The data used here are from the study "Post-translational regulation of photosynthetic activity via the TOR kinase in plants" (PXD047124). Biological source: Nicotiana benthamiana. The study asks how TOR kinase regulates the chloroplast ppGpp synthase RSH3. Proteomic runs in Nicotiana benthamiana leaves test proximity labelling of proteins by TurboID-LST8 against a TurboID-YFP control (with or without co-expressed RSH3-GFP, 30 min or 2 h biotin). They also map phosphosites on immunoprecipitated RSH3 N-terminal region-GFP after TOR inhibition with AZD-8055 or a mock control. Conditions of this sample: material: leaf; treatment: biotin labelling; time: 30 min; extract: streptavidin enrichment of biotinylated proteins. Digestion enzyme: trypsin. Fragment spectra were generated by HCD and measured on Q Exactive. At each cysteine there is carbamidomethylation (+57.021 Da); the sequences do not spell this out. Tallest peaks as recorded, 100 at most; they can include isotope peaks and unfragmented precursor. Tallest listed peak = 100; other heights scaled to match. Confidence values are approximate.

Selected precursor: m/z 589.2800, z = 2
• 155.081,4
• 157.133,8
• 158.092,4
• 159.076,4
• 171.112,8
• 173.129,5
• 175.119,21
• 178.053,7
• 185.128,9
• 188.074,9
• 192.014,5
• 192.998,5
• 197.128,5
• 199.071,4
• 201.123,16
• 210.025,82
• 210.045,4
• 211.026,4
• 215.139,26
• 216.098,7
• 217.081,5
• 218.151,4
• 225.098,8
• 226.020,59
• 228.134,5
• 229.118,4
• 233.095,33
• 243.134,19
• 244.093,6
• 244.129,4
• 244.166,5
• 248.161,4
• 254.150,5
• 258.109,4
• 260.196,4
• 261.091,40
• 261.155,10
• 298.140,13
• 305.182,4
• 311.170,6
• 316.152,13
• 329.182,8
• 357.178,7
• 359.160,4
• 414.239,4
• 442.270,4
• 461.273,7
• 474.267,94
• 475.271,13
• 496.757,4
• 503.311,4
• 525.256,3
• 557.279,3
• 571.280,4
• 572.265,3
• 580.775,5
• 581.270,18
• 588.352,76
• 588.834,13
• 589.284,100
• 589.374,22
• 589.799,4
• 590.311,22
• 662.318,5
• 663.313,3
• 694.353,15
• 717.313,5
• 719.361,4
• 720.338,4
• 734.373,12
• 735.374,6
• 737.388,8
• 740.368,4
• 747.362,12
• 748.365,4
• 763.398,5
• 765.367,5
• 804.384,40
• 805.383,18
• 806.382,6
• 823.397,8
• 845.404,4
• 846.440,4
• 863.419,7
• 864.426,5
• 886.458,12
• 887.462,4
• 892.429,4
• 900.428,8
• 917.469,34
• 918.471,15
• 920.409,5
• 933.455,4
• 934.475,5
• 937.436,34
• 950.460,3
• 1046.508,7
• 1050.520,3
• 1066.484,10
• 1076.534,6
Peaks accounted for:
261.155 → y(2)+
461.273 → y(4)+
747.362 → y(7)+
804.384 → y(8)+
917.469 → y(9)+
1046.508 → y(10)+
261.091 → b(2)+
244.129 → y(2)-NH3+
233.095 → a(2)+
589.284 → parent++
228.134 → int(LGG)
298.140 → int(DSL-H2O)
316.152 → int(DSL)
357.178 → int(ELGG)
748.365 → y(7)+ isotope
805.383 → y(8)+ isotope
806.382 → y(8)+ 2nd isotope
918.471 → y(9)+ isotope
First choice: MELGGNDSLNK
Confidence: confident
Could also be: -
Mass error: +0.8 ppm; Backbone bonds with an ion: 6 of 10; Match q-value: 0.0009; Precursor neutral mass: 1176.545 Da; Stretches of unproven order: G5-D7, S8-L9, N10-K11